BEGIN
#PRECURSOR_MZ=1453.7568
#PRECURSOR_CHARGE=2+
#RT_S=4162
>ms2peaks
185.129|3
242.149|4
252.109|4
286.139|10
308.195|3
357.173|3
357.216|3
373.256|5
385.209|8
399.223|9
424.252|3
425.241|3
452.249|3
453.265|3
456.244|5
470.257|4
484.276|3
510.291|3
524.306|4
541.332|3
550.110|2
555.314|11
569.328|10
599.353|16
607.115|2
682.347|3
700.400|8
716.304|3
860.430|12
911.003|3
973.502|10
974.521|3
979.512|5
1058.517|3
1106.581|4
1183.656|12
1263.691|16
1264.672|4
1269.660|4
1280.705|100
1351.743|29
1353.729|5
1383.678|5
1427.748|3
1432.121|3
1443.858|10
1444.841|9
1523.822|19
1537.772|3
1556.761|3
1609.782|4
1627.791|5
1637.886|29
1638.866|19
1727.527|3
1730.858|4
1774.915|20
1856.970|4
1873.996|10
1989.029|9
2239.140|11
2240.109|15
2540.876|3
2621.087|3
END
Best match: AIGLDVVSYDVHNATAPPLLC[+57.0215]TPEVVR - near certain
Elemental formula: C129H208N34O40S | Calculated mass: 2905.5008 Da | Precursor error: -0.6 ppm | Matched intensity: 72% | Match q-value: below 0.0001 | From protein: Calpain (LMXM_21_0120, E9AUX8) | Stretches of unproven order: A1-I2, L4-D5, S8-Y9, A14-T15, P18-L19, P23-E24, V25-R27
What each peak is: 373.256 y3 +VVR, 599.353 y5 +PE, 700.400 y6 +T, 860.430 y7 +C[+57.0215], 973.502 y8 +L, 1183.656 y10 +PL, 1280.705 y11 +P, 1351.743 y12 +A, 1523.822 y14 +AT, 1637.886 y15 +N, 1774.915 y16 +H, 1873.996 y17 +V, 1989.029 y18 +D, 2239.140 y20 +SY, 185.129 b2 +AI, 242.149 b3 +G, 470.257 b5 +LD, 569.328 b6 +V, 1269.660 b12, 1383.678 b13 +N, 1263.691 y11-NH3, 1856.970 y17-NH3, 452.249 b5-H2O, 1537.772 b15-H2O, 1609.782 b16-NH3, 541.332 a6, 252.109 internal HN, 286.139 internal GLD, 308.195 internal PPL, 385.209 internal GLDV, 399.223 internal IGLD, 425.241 internal PEVV

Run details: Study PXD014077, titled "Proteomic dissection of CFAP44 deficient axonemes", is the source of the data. organism=Leishmania mexicana MHOM/GT/2001/U1103. Recorded for this sample: strain: MHOM/GT/2001/U1103 Cas9 T7; material: flagellar skeletons (axonemes) of promastigotes; genotype: parental (Cas9 T7); extract: detergent- and salt-insoluble flagellar skeleton fraction. Digestion was done with trypsin. Fragmentation: HCD; instrument: Q Exactive.